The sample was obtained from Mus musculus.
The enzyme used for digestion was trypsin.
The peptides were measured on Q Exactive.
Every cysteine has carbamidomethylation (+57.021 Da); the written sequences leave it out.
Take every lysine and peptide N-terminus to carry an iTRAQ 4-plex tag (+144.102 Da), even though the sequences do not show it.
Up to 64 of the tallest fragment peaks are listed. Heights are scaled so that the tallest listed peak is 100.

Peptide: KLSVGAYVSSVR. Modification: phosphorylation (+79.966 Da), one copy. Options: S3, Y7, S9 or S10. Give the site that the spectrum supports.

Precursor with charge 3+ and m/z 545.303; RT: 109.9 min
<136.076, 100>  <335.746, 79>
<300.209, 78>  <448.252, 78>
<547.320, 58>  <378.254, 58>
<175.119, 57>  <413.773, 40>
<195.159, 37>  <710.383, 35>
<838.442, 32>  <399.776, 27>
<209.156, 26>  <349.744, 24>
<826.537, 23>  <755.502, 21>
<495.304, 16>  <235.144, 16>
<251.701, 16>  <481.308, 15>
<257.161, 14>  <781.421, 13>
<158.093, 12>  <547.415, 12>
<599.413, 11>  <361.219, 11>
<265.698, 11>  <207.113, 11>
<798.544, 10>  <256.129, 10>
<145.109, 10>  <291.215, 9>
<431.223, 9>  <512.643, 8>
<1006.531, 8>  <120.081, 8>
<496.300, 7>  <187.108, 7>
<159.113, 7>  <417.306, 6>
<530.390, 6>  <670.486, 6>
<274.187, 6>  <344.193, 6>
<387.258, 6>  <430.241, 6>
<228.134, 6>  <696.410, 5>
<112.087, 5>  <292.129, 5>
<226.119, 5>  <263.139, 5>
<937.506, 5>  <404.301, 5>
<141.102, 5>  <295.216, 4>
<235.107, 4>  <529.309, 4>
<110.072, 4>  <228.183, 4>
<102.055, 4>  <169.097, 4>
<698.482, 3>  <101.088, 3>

Looking at y6 at 710.383, y7 at 781.421 and y8 at 838.442, the match is with S3, not with Y7. Ion(s) y4 at 448.252, y5 at 547.320 and y6 at 710.383: match for S3, no match for S9. The signal assigned to y4 at 448.252, y5 at 547.320 and y6 at 710.383 is compatible with S3 and not with S10. Modification site S3, peptide KLS(ph)VGAYVSSVR.

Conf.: 0.99
Peak assignments: y1 +R at 175.119, y2 +V at 274.187, y3 +S at 361.219, y4 +S at 448.252, y5 +V at 547.320, y6 +Y at 710.383, y7 +A at 781.421, y8 +G at 838.442, y9 +V at 937.506, b1 +K at 417.306, b1++ at 209.156, b2 +L at 530.390, b2++ at 265.698, y1-NH3 at 158.093, y2-NH3 at 257.161, y3-NH3 at 344.193, y4-H2O at 430.241, y4-NH3 at 431.223, y5-H2O at 529.309, y10-H3PO4 at 1006.531, b3-H3PO4 at 599.413, b3-H3PO4++ at 300.209, b4-H3PO4 at 698.482, b4-H3PO4++ at 349.744, b5-H3PO4 at 755.502, b5-H3PO4++ at 378.254, b6-H3PO4 at 826.537, b6-H3PO4++ at 413.773, b7-H3PO4++ at 495.304, prec-H3PO4+++ at 512.643, VS-CO internal at 159.113, VS-H2O internal at 169.097, VS internal at 187.108, AY-CO internal at 207.113, VGA internal at 228.134, AY internal at 235.107, YV-CO internal at 235.144, YV internal at 263.139, GAY internal at 292.129, immonium R-NH3 at 112.087, immonium Y at 136.076, whole tag at 145.109